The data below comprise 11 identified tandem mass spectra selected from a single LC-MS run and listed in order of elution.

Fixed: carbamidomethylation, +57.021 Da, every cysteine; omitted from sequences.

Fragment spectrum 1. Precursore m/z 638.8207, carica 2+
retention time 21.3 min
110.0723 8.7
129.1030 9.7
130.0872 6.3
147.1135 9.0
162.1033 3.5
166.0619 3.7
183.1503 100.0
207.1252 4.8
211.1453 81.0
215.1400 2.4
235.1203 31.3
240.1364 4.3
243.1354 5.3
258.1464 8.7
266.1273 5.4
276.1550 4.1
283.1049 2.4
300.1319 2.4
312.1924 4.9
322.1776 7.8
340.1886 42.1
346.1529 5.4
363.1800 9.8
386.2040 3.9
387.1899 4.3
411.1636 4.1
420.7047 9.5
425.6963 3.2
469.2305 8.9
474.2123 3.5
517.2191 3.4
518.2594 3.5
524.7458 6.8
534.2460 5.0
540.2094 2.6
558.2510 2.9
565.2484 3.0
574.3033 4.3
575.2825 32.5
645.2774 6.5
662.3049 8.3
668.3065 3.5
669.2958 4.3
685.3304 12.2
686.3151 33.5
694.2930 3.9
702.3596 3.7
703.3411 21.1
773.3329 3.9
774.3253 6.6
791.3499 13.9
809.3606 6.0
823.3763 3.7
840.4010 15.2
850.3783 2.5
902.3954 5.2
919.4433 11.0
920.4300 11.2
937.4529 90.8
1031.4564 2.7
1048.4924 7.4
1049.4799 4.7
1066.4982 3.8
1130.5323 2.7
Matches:
  PLEPHQGNQEK, very strong, 99%
Protein: Zinc finger imprinted 2 (ZIM2, Q9NZV7)
Taxon: Homo sapiens
Matched peaks: imm(H) 110.0723; y1-H2O 129.1030; y1-NH3 130.0872; y1 147.1135; a2 183.1503; internal PH-CO 207.1252; b2 211.1453; internal LE-CO 215.1400; internal PH 235.1203; internal LE 243.1354; y2-H2O 258.1464; internal HQ 266.1273; y2 276.1550; internal QGN 300.1319; a3 312.1924; b3-H2O 322.1776; b3 340.1886; internal PHQ 363.1800; y3-H2O 386.2040; y3-NH3 387.1899; y7 2+ 420.7047; y8 2+ 469.2305; y4 518.2594; y9-H2O 2+ 524.7458; internal PHQGN 534.2460; y5-NH3 558.2510; b5 574.3033; y5 575.2825; internal PHQGNQ 662.3049; b6-NH3 685.3304; y6-NH3 686.3151; b6 702.3596; y6 703.3411; y7-NH3 823.3763; y7 840.4010; y8-H2O 919.4433; y8-NH3 920.4300; y8 937.4529; y9-H2O 1048.4924; y9-NH3 1049.4799; y9 1066.4982; b10 1130.5323

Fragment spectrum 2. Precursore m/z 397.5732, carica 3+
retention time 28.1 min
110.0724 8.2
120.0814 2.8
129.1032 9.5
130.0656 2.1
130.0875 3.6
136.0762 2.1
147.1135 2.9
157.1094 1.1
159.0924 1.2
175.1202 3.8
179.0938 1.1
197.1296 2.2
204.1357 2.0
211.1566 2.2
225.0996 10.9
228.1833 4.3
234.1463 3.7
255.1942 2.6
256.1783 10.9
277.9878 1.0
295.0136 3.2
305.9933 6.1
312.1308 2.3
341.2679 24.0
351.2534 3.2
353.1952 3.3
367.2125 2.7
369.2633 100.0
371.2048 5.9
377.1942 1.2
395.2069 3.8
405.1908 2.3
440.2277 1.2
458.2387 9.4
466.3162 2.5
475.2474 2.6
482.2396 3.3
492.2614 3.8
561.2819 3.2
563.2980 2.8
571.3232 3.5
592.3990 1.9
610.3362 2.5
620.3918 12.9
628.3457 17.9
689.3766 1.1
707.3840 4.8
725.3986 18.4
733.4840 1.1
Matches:
  RVLPPGLSHSK, very strong, 99%
Protein: Zinc finger imprinted 2 (ZIM2, Q9NZV7)
Taxon: Homo sapiens
Matched peaks: imm(H) 110.0724; b2-NH3 2+ 120.0814; y1-H2O 129.1032; y1-NH3 130.0875; y1 147.1135; internal SH 225.0996; a2 228.1833; y2 234.1463; b2 256.1783; internal SHS 312.1308; a3 341.2679; b3-H2O 351.2534; y3-H2O 353.1952; b3 369.2633; y3 371.2048; internal GLSH 395.2069; y4-H2O 440.2277; y4 458.2387; b4 466.3162; internal PGLSH 492.2614; y5 571.3232; a6 592.3990; y6-H2O 610.3362; b6 620.3918; y6 628.3457; y7-H2O 707.3840; y7 725.3986

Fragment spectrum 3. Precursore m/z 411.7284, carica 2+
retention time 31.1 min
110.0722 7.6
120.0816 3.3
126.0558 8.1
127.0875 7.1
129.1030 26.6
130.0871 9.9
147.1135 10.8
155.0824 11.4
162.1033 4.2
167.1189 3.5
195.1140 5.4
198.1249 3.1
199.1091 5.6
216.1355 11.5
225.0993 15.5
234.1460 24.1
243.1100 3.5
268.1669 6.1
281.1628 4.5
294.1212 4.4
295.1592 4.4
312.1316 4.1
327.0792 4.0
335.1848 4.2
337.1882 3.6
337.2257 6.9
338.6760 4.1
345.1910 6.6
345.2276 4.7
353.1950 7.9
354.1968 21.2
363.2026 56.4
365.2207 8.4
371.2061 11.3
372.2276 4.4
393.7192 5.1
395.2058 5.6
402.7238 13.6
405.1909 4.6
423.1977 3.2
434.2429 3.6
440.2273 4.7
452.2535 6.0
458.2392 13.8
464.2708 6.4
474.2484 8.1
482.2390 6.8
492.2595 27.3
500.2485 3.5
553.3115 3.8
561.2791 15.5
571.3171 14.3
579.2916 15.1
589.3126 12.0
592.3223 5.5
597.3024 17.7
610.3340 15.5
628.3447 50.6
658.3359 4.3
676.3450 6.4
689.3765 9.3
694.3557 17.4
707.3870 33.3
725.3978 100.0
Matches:
  PPGLSHSK, very strong, 99%
Protein: Zinc finger imprinted 2 (ZIM2, Q9NZV7)
Taxon: Homo sapiens
Matched peaks: imm(H) 110.0722; internal PG-CO 127.0875; y1-H2O 129.1030; y1-NH3 130.0871; y1 147.1135; internal PG 155.0824; a2 167.1189; b2 195.1140; y2-H2O 216.1355; internal SH 225.0993; y2 234.1460; internal PGL 268.1669; internal SHS-H2O 294.1212; b6 2+ 295.1592; internal SHS 312.1316; a4 337.2257; b7 2+ 338.6760; y3-H2O 353.1950; y7-H2O 2+ 354.1968; y7 2+ 363.2026; b4 365.2207; y3 371.2061; internal GLSH 395.2058; precursor-H2O 2+ 402.7238; b5-H2O 434.2429; y4-H2O 440.2273; b5 452.2535; y4 458.2392; internal PGLSH 492.2595; y5-H2O 553.3115; y5 571.3171; internal PGLSHS 579.2916; b6 589.3126; y6-H2O 610.3340; y6 628.3447; b7-H2O 658.3359; b7 676.3450; y7-H2O 707.3870; y7 725.3978

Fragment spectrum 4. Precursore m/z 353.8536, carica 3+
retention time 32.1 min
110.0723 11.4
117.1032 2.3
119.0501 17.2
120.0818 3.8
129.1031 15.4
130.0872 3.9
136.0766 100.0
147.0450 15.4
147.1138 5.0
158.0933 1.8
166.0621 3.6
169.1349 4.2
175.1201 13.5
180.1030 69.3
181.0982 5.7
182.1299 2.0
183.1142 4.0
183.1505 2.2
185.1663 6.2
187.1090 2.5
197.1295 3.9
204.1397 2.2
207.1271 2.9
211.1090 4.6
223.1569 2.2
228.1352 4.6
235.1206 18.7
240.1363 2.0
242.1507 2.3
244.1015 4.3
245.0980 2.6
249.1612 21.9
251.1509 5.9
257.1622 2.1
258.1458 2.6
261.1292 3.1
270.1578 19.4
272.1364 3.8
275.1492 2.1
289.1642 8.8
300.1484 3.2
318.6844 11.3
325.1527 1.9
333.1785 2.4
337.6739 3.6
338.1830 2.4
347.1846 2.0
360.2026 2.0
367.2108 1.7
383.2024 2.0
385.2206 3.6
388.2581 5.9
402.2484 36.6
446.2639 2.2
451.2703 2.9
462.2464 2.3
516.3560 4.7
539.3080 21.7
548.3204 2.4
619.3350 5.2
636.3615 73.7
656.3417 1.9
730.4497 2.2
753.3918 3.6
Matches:
  YLM(+15.99)PHLNR, very strong, 99%
Protein: Zinc finger imprinted 2 (ZIM2, Q9NZV7)
Taxon: Homo sapiens
Matched peaks: imm(H) 110.0723; imm(Y) 136.0766; y1-NH3 158.0933; y1 175.1201; internal PH-CO 207.1271; internal HL-CO 223.1569; internal LN 228.1352; internal PH 235.1206; internal M(+15.99)P 245.0980; a2 249.1612; internal HL 251.1509; internal LM(+15.99) 261.1292; y4 2+ 270.1578; y2-NH3 272.1364; y2 289.1642; y5 2+ 318.6844; y3-NH3 385.2206; y3 402.2484; internal PHLN 462.2464; y4 539.3080; y5-NH3 619.3350; y5 636.3615

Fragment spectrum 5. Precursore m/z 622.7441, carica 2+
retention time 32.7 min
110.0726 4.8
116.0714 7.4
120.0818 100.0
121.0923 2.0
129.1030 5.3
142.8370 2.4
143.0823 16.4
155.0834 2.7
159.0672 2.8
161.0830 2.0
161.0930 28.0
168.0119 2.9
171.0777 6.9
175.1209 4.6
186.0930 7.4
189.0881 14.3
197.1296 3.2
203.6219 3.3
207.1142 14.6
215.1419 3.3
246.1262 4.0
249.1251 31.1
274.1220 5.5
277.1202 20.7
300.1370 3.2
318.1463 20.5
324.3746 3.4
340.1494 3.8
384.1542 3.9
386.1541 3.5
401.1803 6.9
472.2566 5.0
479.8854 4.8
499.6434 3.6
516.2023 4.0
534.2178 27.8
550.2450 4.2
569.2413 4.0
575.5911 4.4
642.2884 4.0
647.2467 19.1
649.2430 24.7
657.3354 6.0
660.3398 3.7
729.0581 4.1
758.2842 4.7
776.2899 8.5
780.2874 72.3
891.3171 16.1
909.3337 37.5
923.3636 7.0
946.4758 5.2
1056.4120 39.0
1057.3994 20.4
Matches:
  TSFEMDREDD, very strong, 99%
Matched peaks: imm(F) 120.0818; a2 161.0930; b2-H2O 171.0777; b2 189.0881; internal FE-CO 249.1251; internal FE 277.1202; b3-H2O 318.1463; internal DRE 401.1803; y4-H2O 516.2023; y4 534.2178; y5 649.2430; y6 780.2874; y7-H2O 891.3171; y7 909.3337; y8 1056.4120

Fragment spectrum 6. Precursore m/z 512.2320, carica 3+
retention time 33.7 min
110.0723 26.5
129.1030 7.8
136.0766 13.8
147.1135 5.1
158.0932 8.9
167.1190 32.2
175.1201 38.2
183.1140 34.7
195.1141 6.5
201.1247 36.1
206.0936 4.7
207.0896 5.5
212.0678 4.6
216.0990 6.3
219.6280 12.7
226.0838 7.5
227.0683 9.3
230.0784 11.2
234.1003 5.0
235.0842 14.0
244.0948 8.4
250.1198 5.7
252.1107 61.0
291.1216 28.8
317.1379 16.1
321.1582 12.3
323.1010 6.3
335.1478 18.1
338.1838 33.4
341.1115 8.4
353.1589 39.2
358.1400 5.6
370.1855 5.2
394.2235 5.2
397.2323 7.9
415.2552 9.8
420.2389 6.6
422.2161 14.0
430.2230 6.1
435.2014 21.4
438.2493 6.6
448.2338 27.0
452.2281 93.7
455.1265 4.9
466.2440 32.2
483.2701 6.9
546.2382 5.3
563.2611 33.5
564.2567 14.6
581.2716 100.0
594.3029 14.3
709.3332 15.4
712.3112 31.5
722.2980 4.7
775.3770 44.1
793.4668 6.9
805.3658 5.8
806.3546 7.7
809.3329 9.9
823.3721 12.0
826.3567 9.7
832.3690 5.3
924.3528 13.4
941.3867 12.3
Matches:
  HNTIQDNMENYR, very strong, 99%
Matched peaks: imm(H) 110.0723; imm(Y) 136.0766; y1-NH3 158.0932; y1 175.1201; internal NT 216.0990; internal DN 230.0784; b2-H2O 234.1003; b2-NH3 235.0842; internal QD 244.0948; b2 252.1107; y2-NH3 321.1582; b3-H2O 335.1478; y2 338.1838; b3 353.1589; internal QDN 358.1400; y3-NH3 435.2014; a4 438.2493; b4-H2O 448.2338; y3 452.2281; b4 466.2440; y4-H2O 563.2611; y4 581.2716; b5 594.3029; b6 709.3332; y5 712.3112; b7-H2O 805.3658; b7-NH3 806.3546; y6-NH3 809.3329; b7 823.3721; y6 826.3567; y7-NH3 924.3528; y7 941.3867

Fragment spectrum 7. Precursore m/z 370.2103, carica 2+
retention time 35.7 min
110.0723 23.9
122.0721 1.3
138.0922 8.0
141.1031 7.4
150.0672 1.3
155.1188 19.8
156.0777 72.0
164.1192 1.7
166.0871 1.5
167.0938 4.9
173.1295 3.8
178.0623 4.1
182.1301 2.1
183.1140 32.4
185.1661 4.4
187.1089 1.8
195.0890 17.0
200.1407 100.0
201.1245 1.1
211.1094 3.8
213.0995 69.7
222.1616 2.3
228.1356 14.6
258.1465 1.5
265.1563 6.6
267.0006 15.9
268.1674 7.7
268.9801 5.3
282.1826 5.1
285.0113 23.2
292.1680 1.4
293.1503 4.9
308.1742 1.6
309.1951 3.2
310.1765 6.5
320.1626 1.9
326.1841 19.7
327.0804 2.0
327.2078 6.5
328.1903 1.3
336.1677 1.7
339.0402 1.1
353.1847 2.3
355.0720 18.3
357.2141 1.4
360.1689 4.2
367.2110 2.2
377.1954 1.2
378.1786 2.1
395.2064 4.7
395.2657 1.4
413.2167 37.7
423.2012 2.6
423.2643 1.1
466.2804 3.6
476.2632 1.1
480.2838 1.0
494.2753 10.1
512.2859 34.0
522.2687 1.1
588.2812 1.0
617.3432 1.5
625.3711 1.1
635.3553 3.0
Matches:
  NLVSLGH, very strong, 99%
Protein: Zinc finger imprinted 2 (ZIM2, Q9NZV7)
Taxon: Homo sapiens
Matched peaks: imm(H) 110.0723; y1 156.0777; internal SL-CO 173.1295; internal SL-H2O 183.1140; internal VS 187.1089; y2-H2O 195.0890; a2 200.1407; internal SL 201.1245; b2-NH3 211.1094; y2 213.0995; b2 228.1356; internal SLG 258.1465; y3-H2O 308.1742; b3-H2O 309.1951; b3-NH3 310.1765; y3 326.1841; b3 327.2078; internal VSLG 357.2141; y4-H2O 395.2064; y4 413.2167; y5-H2O 494.2753; y5 512.2859; y6 625.3711

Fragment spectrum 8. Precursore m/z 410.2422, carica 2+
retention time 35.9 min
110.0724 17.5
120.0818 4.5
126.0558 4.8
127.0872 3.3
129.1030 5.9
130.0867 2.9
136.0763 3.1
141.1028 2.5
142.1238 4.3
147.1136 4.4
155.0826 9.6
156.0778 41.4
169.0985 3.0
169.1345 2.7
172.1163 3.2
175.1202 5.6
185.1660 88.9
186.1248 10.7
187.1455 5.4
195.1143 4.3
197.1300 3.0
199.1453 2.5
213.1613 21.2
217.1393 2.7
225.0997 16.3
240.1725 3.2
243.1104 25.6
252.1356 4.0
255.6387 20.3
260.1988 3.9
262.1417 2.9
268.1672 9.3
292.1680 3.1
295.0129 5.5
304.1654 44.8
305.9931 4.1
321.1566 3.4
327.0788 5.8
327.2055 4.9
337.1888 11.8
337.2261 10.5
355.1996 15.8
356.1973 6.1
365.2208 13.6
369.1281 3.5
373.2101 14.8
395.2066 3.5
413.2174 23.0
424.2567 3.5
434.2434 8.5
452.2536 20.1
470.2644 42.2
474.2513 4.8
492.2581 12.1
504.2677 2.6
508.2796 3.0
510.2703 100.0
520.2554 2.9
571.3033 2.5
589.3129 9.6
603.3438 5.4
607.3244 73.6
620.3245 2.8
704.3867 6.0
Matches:
  VLPPGLSH, very strong, 99%
Protein: Zinc finger imprinted 2 (ZIM2, Q9NZV7)
Taxon: Homo sapiens
Matched peaks: imm(H) 110.0724; internal PG-CO 127.0872; internal PG 155.0826; y1 156.0778; a2 185.1660; internal PP 195.1143; b2 213.1613; y2-H2O 225.0997; y2 243.1104; internal PPG 252.1356; y5 2+ 255.6387; internal PGL 268.1672; y6 2+ 304.1654; internal PGLS 355.1996; y3 356.1973; internal LPPG 365.2208; y4-H2O 395.2066; y4 413.2174; internal PPGLS 452.2536; y5-H2O 492.2581; y5 510.2703; y6-H2O 589.3129; y6 607.3244

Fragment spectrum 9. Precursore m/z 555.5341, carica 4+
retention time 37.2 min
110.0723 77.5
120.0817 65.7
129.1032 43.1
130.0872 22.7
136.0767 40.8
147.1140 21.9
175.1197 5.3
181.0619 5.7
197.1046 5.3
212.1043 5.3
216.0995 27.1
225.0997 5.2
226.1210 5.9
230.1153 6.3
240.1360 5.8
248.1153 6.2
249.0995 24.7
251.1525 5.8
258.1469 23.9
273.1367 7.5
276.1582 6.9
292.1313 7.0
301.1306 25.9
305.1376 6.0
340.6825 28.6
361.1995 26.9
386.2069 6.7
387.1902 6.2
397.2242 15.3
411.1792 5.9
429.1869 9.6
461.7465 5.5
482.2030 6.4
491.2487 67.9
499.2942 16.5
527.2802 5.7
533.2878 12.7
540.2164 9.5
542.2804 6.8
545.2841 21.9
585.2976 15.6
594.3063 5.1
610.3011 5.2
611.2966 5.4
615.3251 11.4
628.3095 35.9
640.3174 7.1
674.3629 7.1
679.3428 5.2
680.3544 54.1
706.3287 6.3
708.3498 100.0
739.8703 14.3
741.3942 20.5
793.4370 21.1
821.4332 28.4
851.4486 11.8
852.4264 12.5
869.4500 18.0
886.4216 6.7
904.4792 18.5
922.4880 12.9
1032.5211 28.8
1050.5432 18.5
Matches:
  FGRPSYLTQHYQLHSQEK, very strong, 99%
Protein: Zinc finger imprinted 2 (ZIM2, Q9NZV7)
Taxon: Homo sapiens
Matched peaks: imm(H) 110.0723; imm(F) 120.0817; y1-H2O 129.1032; y1-NH3 130.0872; imm(Y) 136.0767; y1 147.1140; internal HS-CO 197.1046; internal TQ-H2O 212.1043; internal SQ 216.0995; internal HS 225.0997; internal TQ 230.1153; internal LH 251.1525; y2-H2O 258.1469; internal HY-CO 273.1367; y2 276.1582; internal YQ 292.1313; internal HY 301.1306; b3 361.1995; y3-H2O 386.2069; y3-NH3 387.1902; b8 2+ 461.7465; internal HSQE 482.2030; y4 491.2487; b5-H2O 527.2802; b5 545.2841; y9 2+ 585.2976; b10 2+ 594.3063; y5-H2O 610.3011; y5 628.3095; y10-H2O 2+ 640.3174; a6 680.3544; b6 708.3498; b12 2+ 739.8703; y6 741.3942; a7 793.4370; b7 821.4332; y7-H2O 851.4486; y7-NH3 852.4264; y7 869.4500; b8-H2O 904.4792; b8 922.4880; y8 1032.5211; b9 1050.5432

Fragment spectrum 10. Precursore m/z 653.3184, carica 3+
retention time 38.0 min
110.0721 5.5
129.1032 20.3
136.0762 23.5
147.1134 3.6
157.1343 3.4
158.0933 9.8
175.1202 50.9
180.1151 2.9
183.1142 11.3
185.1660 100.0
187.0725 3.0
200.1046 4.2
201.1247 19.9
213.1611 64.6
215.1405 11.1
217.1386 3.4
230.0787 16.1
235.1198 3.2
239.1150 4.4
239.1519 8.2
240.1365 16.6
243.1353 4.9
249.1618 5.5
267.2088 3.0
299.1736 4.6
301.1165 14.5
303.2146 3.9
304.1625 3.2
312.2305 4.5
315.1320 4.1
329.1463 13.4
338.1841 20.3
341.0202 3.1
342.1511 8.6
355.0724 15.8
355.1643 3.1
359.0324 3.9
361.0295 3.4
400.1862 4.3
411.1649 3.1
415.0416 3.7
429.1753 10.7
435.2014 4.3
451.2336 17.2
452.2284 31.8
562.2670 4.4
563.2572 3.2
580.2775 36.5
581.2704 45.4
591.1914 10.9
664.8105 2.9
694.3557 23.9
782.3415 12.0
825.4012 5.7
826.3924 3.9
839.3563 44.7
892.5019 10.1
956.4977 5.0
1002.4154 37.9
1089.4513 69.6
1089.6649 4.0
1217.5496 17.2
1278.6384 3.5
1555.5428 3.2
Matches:
  (+43.01)-KTLTPERSYGSDEFER, very strong, 99%
Protein: Zinc finger imprinted 2 (ZIM2, Q9NZV7)
Taxon: Homo sapiens
Matched peaks: imm(Y) 136.0762; y1-NH3 158.0933; y1 175.1202; y2 304.1625; y3 451.2336; y4-H2O 562.2670; y4-NH3 563.2572; y4 580.2775; y6 782.3415; y7 839.3563; b8 956.4977; y8 1002.4154; y9 1089.4513

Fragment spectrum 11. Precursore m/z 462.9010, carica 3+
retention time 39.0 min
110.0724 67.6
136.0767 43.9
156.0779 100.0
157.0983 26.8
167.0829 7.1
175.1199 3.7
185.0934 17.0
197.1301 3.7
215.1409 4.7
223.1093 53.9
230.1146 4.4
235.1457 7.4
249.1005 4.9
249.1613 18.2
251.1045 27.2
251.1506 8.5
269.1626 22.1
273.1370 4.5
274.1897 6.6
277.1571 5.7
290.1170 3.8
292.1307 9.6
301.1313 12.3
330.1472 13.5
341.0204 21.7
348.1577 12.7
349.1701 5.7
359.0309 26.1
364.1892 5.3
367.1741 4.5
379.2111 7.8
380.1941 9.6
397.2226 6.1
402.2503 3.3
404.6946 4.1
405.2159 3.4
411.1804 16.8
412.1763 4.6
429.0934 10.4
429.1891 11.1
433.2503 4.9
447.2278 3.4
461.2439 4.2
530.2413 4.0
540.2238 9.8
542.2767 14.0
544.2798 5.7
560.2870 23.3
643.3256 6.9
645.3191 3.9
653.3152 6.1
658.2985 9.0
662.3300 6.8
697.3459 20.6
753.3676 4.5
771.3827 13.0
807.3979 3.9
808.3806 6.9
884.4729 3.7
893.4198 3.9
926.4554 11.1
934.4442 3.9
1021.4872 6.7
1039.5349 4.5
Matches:
  PSYLTQHYQLH, very strong, 99%
Protein: Zinc finger imprinted 2 (ZIM2, Q9NZV7)
Taxon: Homo sapiens
Matched peaks: imm(H) 110.0724; imm(Y) 136.0767; y1 156.0779; a2 157.0983; b2-H2O 167.0829; b2 185.0934; internal LT-H2O 197.1301; internal LT 215.1409; internal SY-CO 223.1093; internal TQ 230.1146; internal YL-CO 249.1613; internal SY 251.1045; y2-H2O 251.1506; y2 269.1626; internal HY-CO 273.1370; internal YL 277.1571; internal YQ 292.1307; internal HY 301.1313; b3-H2O 330.1472; b3 348.1577; internal SYL 364.1892; internal TQH 367.1741; y3-H2O 379.2111; y3-NH3 380.1941; y3 397.2226; y6-NH3 2+ 404.6946; internal YQL 405.2159; internal QHY 429.1891; a4 433.2503; b4 461.2439; internal TQHY 530.2413; y4-H2O 542.2767; b5-H2O 544.2798; y4 560.2870; y10 2+ 645.3191; y5 697.3459; y6-NH3 808.3806; y7 926.4554; y8 1039.5349

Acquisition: The biological source of the sample is Homo sapiens. These are HCD spectra.